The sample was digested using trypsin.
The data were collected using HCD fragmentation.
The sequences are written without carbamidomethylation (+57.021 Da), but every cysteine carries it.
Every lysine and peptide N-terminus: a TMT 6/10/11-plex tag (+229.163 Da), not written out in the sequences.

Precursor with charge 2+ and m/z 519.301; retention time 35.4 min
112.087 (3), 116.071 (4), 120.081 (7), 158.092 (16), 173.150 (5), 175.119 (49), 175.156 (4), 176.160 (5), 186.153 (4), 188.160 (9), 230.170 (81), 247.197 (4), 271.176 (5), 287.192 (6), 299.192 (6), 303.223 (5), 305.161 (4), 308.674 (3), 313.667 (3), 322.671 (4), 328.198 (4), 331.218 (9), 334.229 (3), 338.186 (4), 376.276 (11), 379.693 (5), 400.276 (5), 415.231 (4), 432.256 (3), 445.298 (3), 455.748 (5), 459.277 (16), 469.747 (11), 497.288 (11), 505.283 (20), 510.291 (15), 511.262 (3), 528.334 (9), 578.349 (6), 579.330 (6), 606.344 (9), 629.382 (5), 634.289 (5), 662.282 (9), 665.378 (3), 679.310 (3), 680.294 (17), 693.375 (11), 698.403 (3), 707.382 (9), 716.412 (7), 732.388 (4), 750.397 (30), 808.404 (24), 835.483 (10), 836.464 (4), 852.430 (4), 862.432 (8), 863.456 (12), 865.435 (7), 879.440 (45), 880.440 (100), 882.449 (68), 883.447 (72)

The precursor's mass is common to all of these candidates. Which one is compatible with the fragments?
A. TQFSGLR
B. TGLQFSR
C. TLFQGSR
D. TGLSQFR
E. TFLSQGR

Choice A (TQFSGLR).

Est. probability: 99%
Fragment annotation:
112.087 → imm. R-NH3
120.081 → imm. F
158.092 → y(1)-NH3
175.119 → y(1)
230.170 → whole tag
271.176 → y(2)-NH3
303.223 → a(1)
328.198 → y(3)-NH3
331.218 → b(1)
415.231 → y(4)-NH3
432.256 → y(4)
459.277 → b(2)
510.291 → p-H2O^2+
578.349 → a(3)
579.330 → y(5)
606.344 → b(3)
665.378 → a(4)
693.375 → b(4)
707.382 → y(6)
732.388 → b(5)-H2O
750.397 → b(5)